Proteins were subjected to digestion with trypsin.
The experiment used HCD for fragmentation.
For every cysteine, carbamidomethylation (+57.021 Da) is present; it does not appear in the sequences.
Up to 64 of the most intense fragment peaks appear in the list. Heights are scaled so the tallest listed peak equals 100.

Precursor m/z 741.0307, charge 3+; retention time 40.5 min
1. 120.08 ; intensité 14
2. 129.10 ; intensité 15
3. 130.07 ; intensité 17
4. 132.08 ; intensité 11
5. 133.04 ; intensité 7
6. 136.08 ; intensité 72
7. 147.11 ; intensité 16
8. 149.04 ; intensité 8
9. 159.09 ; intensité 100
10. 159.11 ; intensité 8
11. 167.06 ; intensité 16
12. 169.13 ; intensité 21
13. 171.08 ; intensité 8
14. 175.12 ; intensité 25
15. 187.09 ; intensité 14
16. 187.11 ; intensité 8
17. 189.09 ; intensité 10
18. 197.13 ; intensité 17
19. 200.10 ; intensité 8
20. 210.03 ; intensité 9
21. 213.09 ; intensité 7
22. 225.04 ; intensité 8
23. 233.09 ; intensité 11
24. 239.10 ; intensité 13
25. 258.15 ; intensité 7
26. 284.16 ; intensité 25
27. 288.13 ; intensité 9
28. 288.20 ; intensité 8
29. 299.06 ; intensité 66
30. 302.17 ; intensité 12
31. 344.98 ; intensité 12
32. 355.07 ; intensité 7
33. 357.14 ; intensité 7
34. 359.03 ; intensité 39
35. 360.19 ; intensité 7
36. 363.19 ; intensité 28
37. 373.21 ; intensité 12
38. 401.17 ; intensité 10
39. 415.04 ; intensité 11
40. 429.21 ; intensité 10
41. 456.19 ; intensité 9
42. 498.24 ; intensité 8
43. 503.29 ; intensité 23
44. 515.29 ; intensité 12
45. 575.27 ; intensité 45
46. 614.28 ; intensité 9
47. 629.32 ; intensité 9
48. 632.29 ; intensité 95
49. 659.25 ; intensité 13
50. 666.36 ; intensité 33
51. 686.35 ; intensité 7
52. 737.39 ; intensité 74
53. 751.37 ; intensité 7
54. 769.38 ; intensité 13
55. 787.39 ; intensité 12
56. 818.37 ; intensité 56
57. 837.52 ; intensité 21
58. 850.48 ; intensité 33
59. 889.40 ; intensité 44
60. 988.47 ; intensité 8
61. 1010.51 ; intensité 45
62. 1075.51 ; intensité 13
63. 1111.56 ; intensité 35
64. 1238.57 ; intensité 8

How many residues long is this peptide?
Peptide length = 21 residues.

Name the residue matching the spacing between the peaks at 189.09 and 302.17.
The match is leucine or isoleucine (L/I): gap 113.08, residue mass 113.08.

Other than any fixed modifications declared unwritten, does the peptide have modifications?
No modifications to list.

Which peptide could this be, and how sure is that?
STLAQQGTPVYSVAWGPDSEK
ID confidence: 0.99

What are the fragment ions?
  147.11 y1
  363.19 y3
  575.27 y5
  288.13 y5 2+
  632.29 y6
  818.37 y7
  889.40 y8
  988.47 y9
  1075.51 y10
  1238.57 y11
  189.09 b2
  302.17 b3
  373.21 b4
  629.32 b6
  686.35 b7
  787.39 b8
  129.10 y1-H2O
  258.15 y2-H2O
  614.28 y6-H2O
  401.17 y7-NH3 2+
  171.08 b2-H2O
  284.16 b3-H2O
  769.38 b8-H2O
  159.11 internal SV-CO
  169.13 internal PV-CO
  187.11 internal SV
  197.13 internal PV
  200.10 internal AQ
  213.09 internal PD
  357.14 internal GPDS
  360.19 internal PVY
  456.19 internal WGPD
  136.08 imm(Y)
  159.09 imm(W)

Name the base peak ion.
That peak, m/z 159.09, is imm(W): the immonium ion of tryptophan.

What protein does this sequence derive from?
Intraflagellar transport protein 80 homolog (IFT80, Q9P2H3), residues 141 to 161.

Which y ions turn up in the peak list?
y1, y3, y5, y6, y7, y8, y9, y10 and y11.